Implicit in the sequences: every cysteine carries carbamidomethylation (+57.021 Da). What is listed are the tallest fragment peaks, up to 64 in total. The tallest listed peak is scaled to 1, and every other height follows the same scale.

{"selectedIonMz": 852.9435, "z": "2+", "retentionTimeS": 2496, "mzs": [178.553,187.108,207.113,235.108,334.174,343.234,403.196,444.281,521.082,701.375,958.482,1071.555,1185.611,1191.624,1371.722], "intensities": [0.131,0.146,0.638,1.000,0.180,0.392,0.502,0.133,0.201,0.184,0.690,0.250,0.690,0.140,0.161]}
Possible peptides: {"SFVSVNIEQGAETPVK": "confident, 99%"}
Mods: none
Share of listed intensity explained: 83%
Bond coverage: 6 of 15
Source protein: TetR family transcriptional regulator (CCNA_00769, A0A0H3C4K4)
Residues: 2-17
Protein's organism: Caulobacter vibrioides
Order taken from the database: S1-F2, S4-V5, N6-I7, E8-E12, P14-K16
Ions assigned: int(VS) = 187.108, a2 = 207.113, b2 = 235.108, b3 = 334.174, y3 = 343.234, b4-H2O = 403.196, y4 = 444.281, y9 = 958.482, y11 = 1185.611, y13 = 1371.722

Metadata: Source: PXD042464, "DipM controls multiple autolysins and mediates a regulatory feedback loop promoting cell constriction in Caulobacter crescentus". Derived from Caulobacter vibrioides. Experimental condition: strain: NA1000 derivative; material: cells; extract: anti-FLAG co-immunoprecipitation after formaldehyde crosslinking. Proteins were proteolysed with trypsin. Recorded with HCD fragmentation (instrument: Q Exactive Plus).